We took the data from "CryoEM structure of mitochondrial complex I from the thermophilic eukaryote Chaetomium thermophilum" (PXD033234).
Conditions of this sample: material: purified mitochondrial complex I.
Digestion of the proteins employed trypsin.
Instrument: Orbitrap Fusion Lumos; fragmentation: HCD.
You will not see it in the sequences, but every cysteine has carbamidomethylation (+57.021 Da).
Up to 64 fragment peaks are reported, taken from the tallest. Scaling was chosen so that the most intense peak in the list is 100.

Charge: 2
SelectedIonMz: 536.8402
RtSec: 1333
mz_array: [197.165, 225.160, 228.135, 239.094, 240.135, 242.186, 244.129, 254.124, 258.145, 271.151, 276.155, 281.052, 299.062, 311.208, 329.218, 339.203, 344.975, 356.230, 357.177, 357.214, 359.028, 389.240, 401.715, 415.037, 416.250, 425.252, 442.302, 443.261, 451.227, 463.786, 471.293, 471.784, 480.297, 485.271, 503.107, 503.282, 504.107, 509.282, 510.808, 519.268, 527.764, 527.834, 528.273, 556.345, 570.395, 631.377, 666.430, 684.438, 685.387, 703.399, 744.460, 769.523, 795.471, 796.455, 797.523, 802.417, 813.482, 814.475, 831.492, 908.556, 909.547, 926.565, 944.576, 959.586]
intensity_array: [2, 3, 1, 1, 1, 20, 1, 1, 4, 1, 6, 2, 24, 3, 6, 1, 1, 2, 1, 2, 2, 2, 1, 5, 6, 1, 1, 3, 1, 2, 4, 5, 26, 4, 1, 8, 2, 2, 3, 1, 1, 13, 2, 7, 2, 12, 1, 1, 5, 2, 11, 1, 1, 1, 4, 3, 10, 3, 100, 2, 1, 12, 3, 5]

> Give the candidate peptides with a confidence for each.
1) LKSIKNIEK - 99%

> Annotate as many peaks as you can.
y2 = 276.155, y3 = 389.240, y4 = 503.282, y5 = 631.377, y6 = 744.460, y7 = 831.492, y7++ = 416.250, y8 = 959.586, y8++ = 480.297, b2 = 242.186, b3 = 329.218, b4 = 442.302, b5 = 570.395, b6 = 684.438, b7 = 797.523, b8 = 926.565, b8++ = 463.786, y2-H2O = 258.145, y4-H2O = 485.271, y7-H2O = 813.482, y8-H2O++ = 471.293, y8-NH3++ = 471.784, b2-NH3 = 225.160, b3-H2O = 311.208, b6-H2O = 666.430, b8-H2O = 908.556, b8-NH3 = 909.547, a7 = 769.523, precursor-H2O++ = 527.834, int. NI = 228.135, int. IKN = 356.230, int. NIE = 357.177, int. SIKN = 443.261

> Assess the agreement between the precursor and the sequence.
Expected m/z 536.8399; deviation +0.6 ppm.

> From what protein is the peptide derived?
ATP synthase subunit gamma (CTHT_0057740, G0SCM3, Chaetomium thermophilum), residues 37 to 45.

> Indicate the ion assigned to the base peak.
m/z 831.492 is due to y7, that is, the last 7 residues (SIKNIEK), charge 1+.